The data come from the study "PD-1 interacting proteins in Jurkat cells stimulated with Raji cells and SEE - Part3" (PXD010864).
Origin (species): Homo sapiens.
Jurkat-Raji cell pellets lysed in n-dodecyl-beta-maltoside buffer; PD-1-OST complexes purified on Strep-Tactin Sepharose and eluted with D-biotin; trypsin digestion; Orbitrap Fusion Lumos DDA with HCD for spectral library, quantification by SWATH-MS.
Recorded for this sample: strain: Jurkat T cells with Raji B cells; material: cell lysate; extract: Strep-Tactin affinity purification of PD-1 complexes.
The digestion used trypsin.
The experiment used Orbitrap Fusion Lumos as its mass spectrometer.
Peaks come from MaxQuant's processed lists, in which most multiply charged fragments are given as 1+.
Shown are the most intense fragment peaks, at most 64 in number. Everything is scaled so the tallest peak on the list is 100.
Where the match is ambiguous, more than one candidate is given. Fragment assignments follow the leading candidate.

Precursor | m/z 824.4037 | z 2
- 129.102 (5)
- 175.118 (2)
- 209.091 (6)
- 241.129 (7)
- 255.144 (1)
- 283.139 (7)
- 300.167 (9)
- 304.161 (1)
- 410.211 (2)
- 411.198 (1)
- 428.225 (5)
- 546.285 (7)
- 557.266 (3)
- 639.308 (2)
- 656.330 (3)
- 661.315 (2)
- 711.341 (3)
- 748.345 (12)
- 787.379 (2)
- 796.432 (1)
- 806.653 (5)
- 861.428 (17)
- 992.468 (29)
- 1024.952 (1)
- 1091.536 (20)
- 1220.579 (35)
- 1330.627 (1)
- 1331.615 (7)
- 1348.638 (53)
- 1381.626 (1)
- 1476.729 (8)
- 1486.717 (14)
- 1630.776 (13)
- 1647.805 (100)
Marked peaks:
ion	m/z
y(1)	175.118
y(2)	304.161
y(4)	546.285
y(5)	661.315
y(6)	748.345
y(7)	861.428
y(8)	992.468
y(9)	1091.536
y(10)	1220.579
y(11)	1348.638
y(12)	1476.729
b(2)	300.167
b(3)	428.225
b(4)	557.266
b(5)	656.330
b(6)	787.379
y(11)-H2O	1330.627
y(11)-NH3	1331.615
b(2)-NH3	283.139
b(3)-H2O	410.211
b(3)-NH3	411.198
b(5)-NH3	639.308
precursor	1647.805
What it could be:
1) (cam)-NKQEVMISDLEER, favoured
2) NK(cam)QEVMISDLEER, outside chance
Precursor neutral mass: 1646.793 Da